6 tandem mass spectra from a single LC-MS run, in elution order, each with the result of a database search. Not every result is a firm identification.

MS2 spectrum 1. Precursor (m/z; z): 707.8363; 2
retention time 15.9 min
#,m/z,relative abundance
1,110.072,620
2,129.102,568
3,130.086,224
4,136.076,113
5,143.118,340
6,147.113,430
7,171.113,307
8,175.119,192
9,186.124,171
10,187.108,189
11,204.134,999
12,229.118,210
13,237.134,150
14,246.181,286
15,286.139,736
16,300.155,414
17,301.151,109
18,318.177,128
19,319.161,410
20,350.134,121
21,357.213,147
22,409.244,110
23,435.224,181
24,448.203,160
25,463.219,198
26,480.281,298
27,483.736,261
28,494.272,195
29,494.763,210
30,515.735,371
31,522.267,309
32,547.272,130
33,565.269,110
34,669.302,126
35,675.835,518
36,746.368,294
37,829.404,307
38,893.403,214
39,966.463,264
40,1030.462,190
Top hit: GLDVHM[+15.9949]AQVEN[+0.9840]GK (confidence 98%)
Modifications: oxidation on M6 and deamidation on N11
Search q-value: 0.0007
Taxon: Methanothermobacter thermautotrophicus
Precursor neutral mass: 1413.658 Da
Peaks accounted for: 110.072 = imm. H, 129.102 = y1-H2O, 130.086 = y1-NH3, 143.118 = a2, 147.113 = y1, 171.113 = b2, 186.124 = y2-H2O, 187.108 = y2-NH3, 204.134 = y2, 229.118 = internal LD, 237.134 = internal VH, 286.139 = b3, 301.151 = y3-H2O, 319.161 = y3, 448.203 = y4, 483.736 = y9-CH4SO++, 494.272 = a5, 515.735 = y9++, 522.267 = b5, 547.272 = y5, 565.269 = y10++, 669.302 = b6, 675.835 = precursor-CH4SO++, 746.368 = y7, 829.404 = y8-CH4SO, 893.403 = y8, 966.463 = y9-CH4SO, 1030.462 = y9

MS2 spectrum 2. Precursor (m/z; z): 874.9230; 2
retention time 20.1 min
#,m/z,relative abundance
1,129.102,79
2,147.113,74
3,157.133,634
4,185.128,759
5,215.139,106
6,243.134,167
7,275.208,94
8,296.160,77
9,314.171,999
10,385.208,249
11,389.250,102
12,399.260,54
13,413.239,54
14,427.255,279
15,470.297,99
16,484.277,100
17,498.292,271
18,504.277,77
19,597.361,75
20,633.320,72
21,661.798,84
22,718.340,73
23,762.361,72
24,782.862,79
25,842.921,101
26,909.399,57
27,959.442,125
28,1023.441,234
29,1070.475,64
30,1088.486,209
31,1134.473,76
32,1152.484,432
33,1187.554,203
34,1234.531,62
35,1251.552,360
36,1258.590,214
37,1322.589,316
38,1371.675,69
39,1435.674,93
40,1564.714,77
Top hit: AIELAVENM[+15.9949]EEN[+0.9840]NKK (confidence 95%)
Modifications: oxidation on M9 and deamidation on N12
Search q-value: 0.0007
Taxon: Acetivibrio thermocellus
Precursor neutral mass: 1747.831 Da
Peaks accounted for: 129.102 = y1-H2O, 147.113 = y1, 157.133 = a2, 185.128 = b2, 215.139 = internal IE-CO, 243.134 = internal IE, 275.208 = y2, 296.160 = b3-H2O, 314.171 = b3, 389.250 = y3, 399.260 = a4, 413.239 = internal ELAV, 427.255 = b4, 470.297 = a5, 498.292 = b5, 504.277 = y4, 597.361 = b6, 633.320 = y5, 661.798 = y11++, 718.340 = y12++, 762.361 = y6, 782.862 = y13++, 842.921 = precursor-CH4SO++, 909.399 = y7, 959.442 = y8-CH4SO, 1023.441 = y8, 1088.486 = y9-CH4SO, 1134.473 = y9-H2O, 1152.484 = y9, 1187.554 = y10-CH4SO, 1234.531 = y10-NH3, 1251.552 = y10, 1258.590 = y11-CH4SO, 1322.589 = y11, 1371.675 = y12-CH4SO, 1435.674 = y12, 1564.714 = y13

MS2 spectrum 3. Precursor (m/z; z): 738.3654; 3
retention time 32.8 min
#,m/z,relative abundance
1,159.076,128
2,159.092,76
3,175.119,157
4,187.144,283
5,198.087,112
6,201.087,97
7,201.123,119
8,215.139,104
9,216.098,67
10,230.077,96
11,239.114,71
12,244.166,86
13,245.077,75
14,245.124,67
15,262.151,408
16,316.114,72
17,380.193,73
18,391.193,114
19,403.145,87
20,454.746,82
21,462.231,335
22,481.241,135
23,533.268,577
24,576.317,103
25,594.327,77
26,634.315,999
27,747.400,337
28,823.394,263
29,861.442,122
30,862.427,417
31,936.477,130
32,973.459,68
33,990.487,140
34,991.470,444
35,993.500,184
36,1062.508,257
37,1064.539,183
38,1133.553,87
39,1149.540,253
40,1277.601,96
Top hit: LEHTINN[+0.9840]LGASAEN[+0.9840]LTAAESR (confidence 60%); else LEHTIN[+0.9840]NLGASAEN[+0.9840]LTAAESR (confidence 40%)
Too few site-determining ions to place the modification firmly.
Taxon: Thermoclostridium stercorarium
Precursor neutral mass: 2212.074 Da
Peaks accounted for (first sequence): 159.076 = internal AS, 175.119 = y1, 198.087 = internal GAS-H2O, 201.087 = internal AE, 215.139 = a2, 216.098 = internal GAS, 230.077 = internal NN[+0.9840], 239.114 = internal HT, 245.077 = internal EN[+0.9840], 245.124 = y2-NH3, 262.151 = y2, 316.114 = internal AEN[+0.9840], 380.193 = b3, 391.193 = y3, 403.145 = internal SAEN[+0.9840], 462.231 = y4, 481.241 = b4, 533.268 = y5, 576.317 = b5-H2O, 594.327 = b5, 634.315 = y6, 747.400 = y7, 823.394 = b7, 862.427 = y8, 936.477 = b8, 973.459 = y9-H2O, 991.470 = y9, 993.500 = b9, 1062.508 = y10, 1064.539 = b10, 1133.553 = b11-H2O, 1149.540 = y11, 1277.601 = y13

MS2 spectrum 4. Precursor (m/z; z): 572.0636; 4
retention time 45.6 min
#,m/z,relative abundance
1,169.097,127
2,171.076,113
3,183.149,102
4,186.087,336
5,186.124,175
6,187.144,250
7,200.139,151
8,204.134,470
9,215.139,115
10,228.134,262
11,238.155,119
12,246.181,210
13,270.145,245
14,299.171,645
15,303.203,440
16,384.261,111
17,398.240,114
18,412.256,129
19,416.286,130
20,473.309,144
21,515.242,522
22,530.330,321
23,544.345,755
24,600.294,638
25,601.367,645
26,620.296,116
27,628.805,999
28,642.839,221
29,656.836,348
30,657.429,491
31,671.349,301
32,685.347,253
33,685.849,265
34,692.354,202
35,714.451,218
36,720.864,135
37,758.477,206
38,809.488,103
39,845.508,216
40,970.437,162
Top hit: TK[+57.0215]DSFGHAQLGGLASTLANIVK (confidence 15%); else [+57.0215]-TKDSFGHAQLGGLASTLANIVK (confidence 10%); else TKDSFGH[+57.0215]AQLGGLASTLANIVK (confidence 5%); else something unlisted (confidence 70%)
Too few site-determining ions to place the modification firmly.
Precursor neutral mass: 2284.225 Da
Peaks accounted for (first sequence): 186.087 = internal AN, 187.144 = internal TL-CO, 200.139 = internal NI-CO, 215.139 = internal TL, 228.134 = internal NI, 246.181 = y2, 270.145 = b2-NH3, 299.171 = internal QLG, 398.240 = internal ANIV, 412.256 = internal LANI, 473.309 = y4, 515.242 = b9++, 544.345 = y5, 600.294 = b11++, 620.296 = b12-NH3++, 628.805 = b12++, 657.429 = y6, 685.347 = b13++, 685.849 = b13++ isotope, 720.864 = b14++, 758.477 = y7, 845.508 = y8

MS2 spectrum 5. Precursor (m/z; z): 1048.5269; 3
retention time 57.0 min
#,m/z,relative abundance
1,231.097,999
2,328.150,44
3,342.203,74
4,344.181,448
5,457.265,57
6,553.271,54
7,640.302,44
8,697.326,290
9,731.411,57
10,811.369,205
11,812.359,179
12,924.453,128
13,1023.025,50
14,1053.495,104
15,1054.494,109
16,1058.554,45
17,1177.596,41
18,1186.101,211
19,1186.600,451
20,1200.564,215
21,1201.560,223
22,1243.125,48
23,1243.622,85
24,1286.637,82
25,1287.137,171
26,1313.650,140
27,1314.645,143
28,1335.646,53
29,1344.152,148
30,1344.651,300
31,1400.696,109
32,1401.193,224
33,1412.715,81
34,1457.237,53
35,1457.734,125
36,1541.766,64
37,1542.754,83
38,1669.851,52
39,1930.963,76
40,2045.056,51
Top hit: unassigned
Precursor neutral mass: 3142.559 Da

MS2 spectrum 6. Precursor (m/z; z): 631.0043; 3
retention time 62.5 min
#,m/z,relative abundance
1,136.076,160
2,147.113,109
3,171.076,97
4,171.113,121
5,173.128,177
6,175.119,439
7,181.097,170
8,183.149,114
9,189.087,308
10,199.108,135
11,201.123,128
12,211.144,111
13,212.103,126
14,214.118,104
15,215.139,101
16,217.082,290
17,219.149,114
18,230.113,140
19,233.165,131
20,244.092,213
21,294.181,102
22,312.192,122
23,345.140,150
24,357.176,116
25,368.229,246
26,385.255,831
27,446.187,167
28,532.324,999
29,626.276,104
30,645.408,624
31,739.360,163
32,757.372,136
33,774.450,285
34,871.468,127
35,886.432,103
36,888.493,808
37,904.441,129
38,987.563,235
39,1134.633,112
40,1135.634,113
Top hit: SEQTPTLFVNELFPIR (confidence 75%); else something unlisted (confidence 25%)
Precursor neutral mass: 1889.991 Da
Peaks accounted for: 171.113 = internal TP-CO, 175.119 = y1, 181.097 = internal TP-H2O, 183.149 = internal PI-CO, 189.087 = a2, 199.108 = internal TP, 211.144 = internal PI, 212.103 = internal QT-H2O, 214.118 = internal VN, 215.139 = internal TL, 217.082 = b2, 230.113 = internal QT, 244.092 = internal NE, 294.181 = internal PTL-H2O, 312.192 = internal PTL, 345.140 = b3, 357.176 = internal NEL, 368.229 = y3-NH3, 385.255 = y3, 446.187 = b4, 532.324 = y4, 626.276 = b6-H2O, 645.408 = y5, 739.360 = b7-H2O, 757.372 = b7, 774.450 = y6, 871.468 = y7-NH3, 886.432 = b8-H2O, 888.493 = y7, 904.441 = b8, 987.563 = y8, 1134.633 = y9, 1135.634 = y9 isotope

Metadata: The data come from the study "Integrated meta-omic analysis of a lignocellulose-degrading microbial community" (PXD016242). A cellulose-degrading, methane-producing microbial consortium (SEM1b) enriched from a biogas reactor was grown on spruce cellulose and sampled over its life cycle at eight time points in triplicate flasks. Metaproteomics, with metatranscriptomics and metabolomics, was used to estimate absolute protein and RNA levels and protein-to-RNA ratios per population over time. Cells separated from substrate by centrifugation, bead-beating lysis, SDS-PAGE with each lane cut into 16 slices, in-gel trypsin digestion, C18 desalting; nanoLC-MS/MS on Q Exactive, 90 min gradient, data-dependent top-10, label-free quantification. Conditions of this sample: organism: SEM1b microbial consortium (Ruminiclostridium thermocellum, Coprothermobacter proteolyticus, Methanothermobacter thermautotrophicus and others); material: cells from culture; medium: spruce cellulose medium; time: 23 h. Protease for the digest: trypsin. Tandem mass spectra were obtained on Q Exactive by means of HCD fragmentation.